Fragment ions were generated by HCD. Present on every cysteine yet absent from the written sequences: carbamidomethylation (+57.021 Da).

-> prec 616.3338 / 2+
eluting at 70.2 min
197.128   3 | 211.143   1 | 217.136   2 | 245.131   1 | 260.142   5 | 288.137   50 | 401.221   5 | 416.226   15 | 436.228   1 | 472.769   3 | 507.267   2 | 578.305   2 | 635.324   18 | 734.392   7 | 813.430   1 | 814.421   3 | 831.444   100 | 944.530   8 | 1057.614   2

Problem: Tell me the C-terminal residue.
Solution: Arginine, written R.

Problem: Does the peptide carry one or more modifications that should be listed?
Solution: Yes, namely carbamylation on the N-terminus.

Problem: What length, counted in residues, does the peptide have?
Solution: 11 residues in total.

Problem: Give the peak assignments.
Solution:
436.228 y(3) +NFR
507.267 y(4) +A
578.305 y(5) +A
635.324 y(6) +G
734.392 y(7) +V
831.444 y(8) +P
416.226 y(8) 2+
944.530 y(9) +L
472.769 y(9) 2+
1057.614 y(10) +I
288.137 b(2) +(carb)-MI
401.221 b(3) +L
814.421 y(8)-NH3
260.142 a(2)
197.128 internal-PV
211.143 internal-LP

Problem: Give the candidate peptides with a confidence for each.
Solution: (carb)-MILPVGAANFR
Estimated confidence: 99%

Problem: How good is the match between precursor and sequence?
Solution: We calculate m/z 616.3344, so the error is -1.0 ppm.